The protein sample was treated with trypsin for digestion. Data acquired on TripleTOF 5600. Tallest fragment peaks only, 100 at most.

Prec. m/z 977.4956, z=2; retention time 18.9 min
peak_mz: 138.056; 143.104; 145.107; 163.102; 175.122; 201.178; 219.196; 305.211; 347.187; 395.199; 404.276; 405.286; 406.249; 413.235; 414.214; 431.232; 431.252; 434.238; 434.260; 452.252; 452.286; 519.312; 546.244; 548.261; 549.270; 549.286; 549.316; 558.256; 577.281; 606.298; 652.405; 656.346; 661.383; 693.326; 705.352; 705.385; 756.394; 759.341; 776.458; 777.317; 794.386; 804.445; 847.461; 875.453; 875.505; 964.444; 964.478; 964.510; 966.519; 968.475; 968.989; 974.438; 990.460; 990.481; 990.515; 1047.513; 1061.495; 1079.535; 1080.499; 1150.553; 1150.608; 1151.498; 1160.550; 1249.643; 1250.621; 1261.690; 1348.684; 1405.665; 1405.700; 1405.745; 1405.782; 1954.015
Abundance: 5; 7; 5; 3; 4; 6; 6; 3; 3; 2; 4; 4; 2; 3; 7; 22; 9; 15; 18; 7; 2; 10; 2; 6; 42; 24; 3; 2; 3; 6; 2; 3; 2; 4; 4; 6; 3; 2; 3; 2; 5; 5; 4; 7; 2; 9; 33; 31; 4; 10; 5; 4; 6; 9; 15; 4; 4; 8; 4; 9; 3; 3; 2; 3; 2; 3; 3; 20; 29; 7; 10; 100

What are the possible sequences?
{"[iTRAQ8plex]-EN[Deamidated]GVVADGITFDQGAR": "very high, 99%"}

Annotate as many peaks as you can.
175.122 [y1]; 305.211 [cleaved tag]; 414.214 [y4-NH3]; 431.232 [y4]; 434.260 [b1]; 549.286 [b2]; 606.298 [b3]; 693.326 [y6]; 705.385 [b4]; 794.386 [y7]; 804.445 [b5]; 964.478 [y9]; 968.475 [parent-H2O++]; 968.989 [parent-NH3++]; 990.515 [b7]; 1047.513 [b8]; 1061.495 [y10-H2O]; 1150.553 [y11]; 1348.684 [y13]; 1405.700 [y14]

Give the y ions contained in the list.
y1, y4, y6, y7, y9, y11, y13 and y14.

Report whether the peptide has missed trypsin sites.
There are none.